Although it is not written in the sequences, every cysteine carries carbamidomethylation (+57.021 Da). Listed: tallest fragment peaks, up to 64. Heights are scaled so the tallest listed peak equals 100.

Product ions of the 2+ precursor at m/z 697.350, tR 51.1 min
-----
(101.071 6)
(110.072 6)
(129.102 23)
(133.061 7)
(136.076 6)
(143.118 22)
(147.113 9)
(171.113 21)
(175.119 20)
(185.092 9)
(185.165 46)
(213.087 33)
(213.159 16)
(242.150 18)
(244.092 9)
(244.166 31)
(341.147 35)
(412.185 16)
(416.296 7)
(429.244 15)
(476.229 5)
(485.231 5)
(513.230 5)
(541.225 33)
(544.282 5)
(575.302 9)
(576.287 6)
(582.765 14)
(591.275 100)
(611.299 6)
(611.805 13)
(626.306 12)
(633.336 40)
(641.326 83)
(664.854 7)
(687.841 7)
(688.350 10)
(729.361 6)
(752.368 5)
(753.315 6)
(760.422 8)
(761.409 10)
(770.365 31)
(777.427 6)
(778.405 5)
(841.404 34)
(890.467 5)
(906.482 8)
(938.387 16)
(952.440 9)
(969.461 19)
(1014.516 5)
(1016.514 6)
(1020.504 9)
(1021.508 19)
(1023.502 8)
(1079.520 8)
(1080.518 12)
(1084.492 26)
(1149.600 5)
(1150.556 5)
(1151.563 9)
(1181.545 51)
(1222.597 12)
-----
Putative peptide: LVPDQAEPDNAPK - 99%
Calculated monoisotopic mass: 1392.6885 Da; Intensity explained: 63%; Backbone bonds with an ion: 9 of 12; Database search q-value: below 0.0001; Neutral mass: 1392.685 Da
Annotated peaks: 591.275: y11²⁺, 641.326: y6, 1181.545: y11, 185.165: a2, 341.147: int PDQ, 841.404: y8, 541.225: int PDQAE, 213.087: int PD, 770.365: y7, 244.166: y2, 1084.492: y10, 129.102: y1-H2O, 969.461: y9, 412.185: int PDQA, 213.159: b2, 429.244: y4, 582.765: y11-NH3²⁺, 688.350: prec-H2O²⁺, 244.092: int DQ, 147.113: y1, 952.440: y9-NH3, 185.092: int PD-CO, 101.071: imm. Q, 485.231: y9²⁺, 476.229: y9-H2O²⁺

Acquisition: Proteolytic enzyme: trypsin. Note that the data were acquired on Orbitrap Exploris 480 with HCD fragmentation.